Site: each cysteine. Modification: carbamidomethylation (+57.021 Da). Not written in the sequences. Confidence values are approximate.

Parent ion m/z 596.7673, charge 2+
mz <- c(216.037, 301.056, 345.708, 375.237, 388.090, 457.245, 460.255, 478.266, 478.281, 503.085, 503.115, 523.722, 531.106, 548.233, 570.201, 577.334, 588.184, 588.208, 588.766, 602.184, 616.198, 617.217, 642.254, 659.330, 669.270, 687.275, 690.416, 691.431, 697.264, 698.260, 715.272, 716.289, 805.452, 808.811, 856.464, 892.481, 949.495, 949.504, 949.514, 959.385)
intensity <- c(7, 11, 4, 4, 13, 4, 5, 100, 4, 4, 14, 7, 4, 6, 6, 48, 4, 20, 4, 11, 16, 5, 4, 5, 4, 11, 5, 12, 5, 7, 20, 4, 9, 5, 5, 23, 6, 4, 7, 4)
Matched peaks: y4 at 478.266, y5 at 577.334, y6 at 690.416, y6++ at 345.708, y7 at 805.452, y8 at 892.481, y9 at 949.495, b2 at 301.056, b3 at 388.090, b4 at 503.115, b5 at 616.198, b6 at 715.272, b8 at 959.385, y4-H2O at 460.255, b6-H2O at 697.264, a5 at 588.208, a6 at 687.275
Ranked matches:
1. Y[Phospho]GSDIVPFSK, 0.99
Elemental formula: C52H78N11O19P; Mass error: -1.1 ppm; Share of listed intensity explained: 71%; Backbone bonds with an ion: 7 of 9; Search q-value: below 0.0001; Protein: X-ray repair cross-complementing protein 5 (XRCC5, P13010); Protein positions: 316-325; Neutral mass: 1191.520 Da

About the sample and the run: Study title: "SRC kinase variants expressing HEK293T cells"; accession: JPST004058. The analysed material came from Homo sapiens. Enzymatic digestion was performed using trypsin.